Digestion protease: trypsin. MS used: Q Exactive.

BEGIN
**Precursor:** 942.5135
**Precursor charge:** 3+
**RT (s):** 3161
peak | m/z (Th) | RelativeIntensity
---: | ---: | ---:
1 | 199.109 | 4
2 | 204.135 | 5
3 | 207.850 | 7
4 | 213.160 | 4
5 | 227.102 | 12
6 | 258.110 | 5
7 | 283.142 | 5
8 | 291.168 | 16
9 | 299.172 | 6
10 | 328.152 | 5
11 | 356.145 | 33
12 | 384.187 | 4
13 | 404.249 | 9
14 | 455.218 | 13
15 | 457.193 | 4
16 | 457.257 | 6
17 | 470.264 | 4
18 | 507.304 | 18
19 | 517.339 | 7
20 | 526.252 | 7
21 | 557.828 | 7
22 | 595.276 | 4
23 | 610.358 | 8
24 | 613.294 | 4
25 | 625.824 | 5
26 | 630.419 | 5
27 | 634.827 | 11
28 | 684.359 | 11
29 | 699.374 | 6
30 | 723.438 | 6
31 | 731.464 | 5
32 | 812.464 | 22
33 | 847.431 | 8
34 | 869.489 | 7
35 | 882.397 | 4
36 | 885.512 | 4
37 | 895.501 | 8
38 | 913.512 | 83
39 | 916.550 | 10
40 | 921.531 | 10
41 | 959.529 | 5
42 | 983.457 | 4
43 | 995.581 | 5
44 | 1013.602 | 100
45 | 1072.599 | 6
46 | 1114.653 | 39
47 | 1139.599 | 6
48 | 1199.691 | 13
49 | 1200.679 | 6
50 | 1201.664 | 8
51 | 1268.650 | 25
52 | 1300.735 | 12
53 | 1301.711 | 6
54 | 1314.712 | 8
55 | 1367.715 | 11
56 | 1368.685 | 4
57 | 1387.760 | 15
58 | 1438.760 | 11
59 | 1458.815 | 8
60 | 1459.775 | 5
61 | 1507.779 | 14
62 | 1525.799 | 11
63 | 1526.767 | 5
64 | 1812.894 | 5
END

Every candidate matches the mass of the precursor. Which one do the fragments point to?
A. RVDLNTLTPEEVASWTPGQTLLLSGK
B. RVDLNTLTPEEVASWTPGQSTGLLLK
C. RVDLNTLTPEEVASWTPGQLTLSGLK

(A)
Counting the matched b and y ions gives 26 for A, 21 for B and 23 for C.

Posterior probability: 0.99
Marked peaks: int TP at 199.109, y2 at 204.135, int PE at 227.102, int PGQ at 283.142, y3 at 291.168, int TPE at 328.152, int PEE at 356.145, int TPGQ at 384.187, y4 at 404.249, int PEEV at 455.218, int TPEE at 457.193, b8^2+ at 457.257, y10^2+ at 507.304, y5 at 517.339, int PEEVA at 526.252, y11^2+ at 557.828, int PGQTLL at 610.358, b11-H2O^2+ at 625.824, y6 at 630.419, b11^2+ at 634.827, b12^2+ at 684.359, b6 at 699.374, y7 at 731.464, b7 at 812.464, b15-H2O^2+ at 847.431, a8 at 885.512, b8-H2O at 895.501, b8 at 913.512, y9 at 916.550, y10-H2O at 995.581, y10 at 1013.602, y11 at 1114.653, b10 at 1139.599, b11 at 1268.650, y12 at 1300.735, b12 at 1367.715, y13 at 1387.760, b13 at 1438.760, y14 at 1458.815, b14-H2O at 1507.779, b14 at 1525.799, b16 at 1812.894